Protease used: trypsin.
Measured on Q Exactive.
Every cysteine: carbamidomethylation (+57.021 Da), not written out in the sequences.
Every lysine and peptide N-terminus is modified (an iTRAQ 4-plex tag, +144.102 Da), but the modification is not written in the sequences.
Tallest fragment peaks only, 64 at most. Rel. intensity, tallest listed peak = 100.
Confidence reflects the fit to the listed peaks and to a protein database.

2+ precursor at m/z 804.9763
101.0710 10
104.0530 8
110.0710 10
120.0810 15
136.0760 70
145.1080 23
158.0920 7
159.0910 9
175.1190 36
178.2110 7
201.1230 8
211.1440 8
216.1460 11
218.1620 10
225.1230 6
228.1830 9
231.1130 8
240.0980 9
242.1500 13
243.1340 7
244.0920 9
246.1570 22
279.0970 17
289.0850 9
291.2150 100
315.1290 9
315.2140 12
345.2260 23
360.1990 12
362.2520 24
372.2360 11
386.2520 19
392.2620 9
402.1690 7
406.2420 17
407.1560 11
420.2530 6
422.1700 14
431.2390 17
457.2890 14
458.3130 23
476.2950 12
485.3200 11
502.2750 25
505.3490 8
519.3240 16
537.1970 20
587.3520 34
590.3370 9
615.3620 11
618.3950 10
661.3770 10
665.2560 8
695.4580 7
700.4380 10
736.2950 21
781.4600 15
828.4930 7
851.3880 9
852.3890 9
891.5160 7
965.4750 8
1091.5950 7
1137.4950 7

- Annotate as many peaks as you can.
  291.22 (y1), 406.24 (y2), 519.32 (y3), 618.40 (y4), 781.46 (y5), 246.16 (b1), 345.23 (b2), 458.31 (b3), 587.35 (b4), 700.44 (b5), 828.49 (b6), 218.16 (a1), 101.07 (Imm-Q), 136.08 (Imm-Y), 145.11 (intact tag)

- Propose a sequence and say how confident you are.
  TVLELQYVLDK
Assignment confidence: almost certain, 99%
Other candidates: none found

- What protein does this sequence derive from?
  Caprin-1 (Caprin1, Q60865), residues 146 to 156.